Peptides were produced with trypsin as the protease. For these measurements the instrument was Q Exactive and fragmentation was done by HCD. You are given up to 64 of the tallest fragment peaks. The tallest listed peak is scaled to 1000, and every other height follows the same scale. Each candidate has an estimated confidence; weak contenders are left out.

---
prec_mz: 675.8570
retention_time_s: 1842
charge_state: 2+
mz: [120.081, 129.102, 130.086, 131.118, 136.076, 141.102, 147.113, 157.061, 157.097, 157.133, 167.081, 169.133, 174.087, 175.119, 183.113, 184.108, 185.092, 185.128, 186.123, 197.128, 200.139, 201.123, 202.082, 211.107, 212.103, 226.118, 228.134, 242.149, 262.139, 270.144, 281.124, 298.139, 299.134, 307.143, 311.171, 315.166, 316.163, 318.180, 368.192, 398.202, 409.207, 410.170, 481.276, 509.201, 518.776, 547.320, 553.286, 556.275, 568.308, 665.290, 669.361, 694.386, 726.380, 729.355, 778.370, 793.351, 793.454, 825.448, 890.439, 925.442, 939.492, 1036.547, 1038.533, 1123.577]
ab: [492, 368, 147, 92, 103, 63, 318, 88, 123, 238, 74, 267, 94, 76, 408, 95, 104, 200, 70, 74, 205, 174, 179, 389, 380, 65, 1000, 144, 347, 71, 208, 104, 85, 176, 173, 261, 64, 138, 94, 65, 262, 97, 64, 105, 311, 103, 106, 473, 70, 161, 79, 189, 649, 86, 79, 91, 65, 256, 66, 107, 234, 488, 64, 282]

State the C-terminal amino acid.
Lysine, K.

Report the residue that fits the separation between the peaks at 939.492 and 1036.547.
The spacing of 97.055 matches proline (P), whose residue mass is 97.053.

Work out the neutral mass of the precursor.
Evaluating 2 × (m/z − 1.00728) gives 1349.699 Da.

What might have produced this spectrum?
LNSPNVGIFFDK
Assignment confidence: secure, 99%

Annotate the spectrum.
{"228.134": "b(2)", "726.380": "y(6)", "120.081": "Imm-F", "1036.547": "y(9)", "556.275": "y(4)", "211.107": "b(2)-NH3", "212.103": "internal PN", "129.102": "y(1)-H2O", "262.139": "y(2)", "147.113": "y(1)", "518.776": "y(9)(2+)", "1123.577": "y(10)", "409.207": "y(3)", "315.166": "b(3)", "825.448": "y(7)", "939.492": "y(8)", "281.124": "internal NSP-H2O", "200.139": "a(2)", "202.082": "internal NS", "311.171": "internal PNV", "130.086": "y(1)-NH3", "318.180": "internal GIF", "157.097": "internal VG", "553.286": "y(10)-H2O(2+)", "298.139": "b(3)-NH3", "185.092": "internal SP", "410.170": "internal FFD", "184.108": "internal PN-CO", "368.192": "internal PNVG", "174.087": "internal NS-CO", "299.134": "internal NSP", "669.361": "y(5)", "167.081": "internal SP-H2O", "398.202": "internal SPNV", "481.276": "internal PNVGI"}